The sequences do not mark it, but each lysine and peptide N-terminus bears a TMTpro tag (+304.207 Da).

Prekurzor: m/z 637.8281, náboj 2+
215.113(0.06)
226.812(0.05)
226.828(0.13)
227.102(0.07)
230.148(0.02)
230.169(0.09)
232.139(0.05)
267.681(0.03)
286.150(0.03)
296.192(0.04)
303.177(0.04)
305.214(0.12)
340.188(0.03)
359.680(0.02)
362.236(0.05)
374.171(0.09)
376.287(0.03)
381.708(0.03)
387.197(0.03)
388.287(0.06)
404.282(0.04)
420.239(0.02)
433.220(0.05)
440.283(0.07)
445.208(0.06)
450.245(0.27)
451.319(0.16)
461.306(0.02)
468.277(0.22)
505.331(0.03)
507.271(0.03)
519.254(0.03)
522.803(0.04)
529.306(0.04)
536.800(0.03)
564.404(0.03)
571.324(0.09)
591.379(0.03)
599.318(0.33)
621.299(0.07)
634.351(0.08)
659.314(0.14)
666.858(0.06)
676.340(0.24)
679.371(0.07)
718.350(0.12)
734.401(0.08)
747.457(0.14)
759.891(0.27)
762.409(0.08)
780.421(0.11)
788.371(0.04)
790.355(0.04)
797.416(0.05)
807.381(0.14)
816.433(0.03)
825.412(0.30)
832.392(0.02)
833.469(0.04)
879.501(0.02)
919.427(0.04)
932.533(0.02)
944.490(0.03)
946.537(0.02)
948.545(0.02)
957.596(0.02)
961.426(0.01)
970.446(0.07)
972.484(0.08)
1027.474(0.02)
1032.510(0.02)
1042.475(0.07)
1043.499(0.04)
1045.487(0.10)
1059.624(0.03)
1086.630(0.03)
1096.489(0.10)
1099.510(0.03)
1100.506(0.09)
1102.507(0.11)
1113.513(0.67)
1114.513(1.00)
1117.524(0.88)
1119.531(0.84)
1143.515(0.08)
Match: YMPEFAGR (prob. 0.99)
Error: -2.6 ppm | Intensity explained: 27% | Bonds covered: 5 of 7 | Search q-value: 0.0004 | Order not fixed by the main ion series: P3-E4, G7-R8
Peak labels:
215.113 y2-NH3
232.139 y2
286.150 y3-NH3
303.177 y3
305.214 whole tag
374.171 int(PEF)
433.220 y4-NH3
440.283 a1
445.208 int(PEFA)
450.245 y4
468.277 b1
571.324 a2
599.318 b2
659.314 y6-NH3
676.340 y6
790.355 y7-NH3
797.416 a4
807.381 y7
825.412 b4
944.490 a5
972.484 b5
Probably co-isolated: GPYGTVLSNPPYGER (3+), giving y5 621.299, b4 679.371, y6 718.350, b5 780.421, y7 832.392, y8 919.427, y9 1032.510

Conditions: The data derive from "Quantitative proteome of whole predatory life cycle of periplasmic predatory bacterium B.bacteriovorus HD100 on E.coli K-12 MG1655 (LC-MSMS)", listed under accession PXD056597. Sample species: Bdellovibrio bacteriovorus HD100. The sample: strain: HD100 and K-12 MG1655; material: cell pellet; genotype: wild type; medium: Ca/HEPES buffer. The peptides come from proteins digested with trypsin. The spectra were recorded on Orbitrap Fusion Lumos.